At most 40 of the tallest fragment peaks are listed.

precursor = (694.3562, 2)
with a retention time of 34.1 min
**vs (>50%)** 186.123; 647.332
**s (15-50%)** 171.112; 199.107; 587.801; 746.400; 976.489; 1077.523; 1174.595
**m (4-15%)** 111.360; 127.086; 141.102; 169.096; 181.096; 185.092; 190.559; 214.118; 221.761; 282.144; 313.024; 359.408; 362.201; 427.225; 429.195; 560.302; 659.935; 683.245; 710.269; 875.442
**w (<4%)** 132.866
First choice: NVPTTEVSPTSQK
ID confidence: 99%
Modified residues: none
Chemical formula: C58H98N16O23
Error: -0.9 ppm
Matched intensity: 75%
Backbone bonds with an ion: 7 of 12
Source protein: Complement decay-accelerating factor (CD55, P08174)
Position in protein: 303-315
Organism: Homo sapiens
Measured neutral mass: 1386.698 Da
Order not fixed by the main ion series: N1-V2, P3-T4, P9-T10, S11-K13
Ion assignments:
* 362.201 = y3 +SQK
* 560.302 = y5 +PT
* 647.332 = y6 +S
* 746.400 = y7 +V
* 875.442 = y8 +E
* 976.489 = y9 +T
* 1174.595 = y11 +PT
* 587.801 = y11^2
* 214.118 = b2 +NV
* 186.123 = a2
* 171.112 = internal-PT-CO
* 181.096 = internal-PT-H2O
* 185.092 = internal-SP
* 199.107 = internal-PT
* 429.195 = internal-PTTE

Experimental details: Species: Homo sapiens. The experiment used HCD for fragmentation.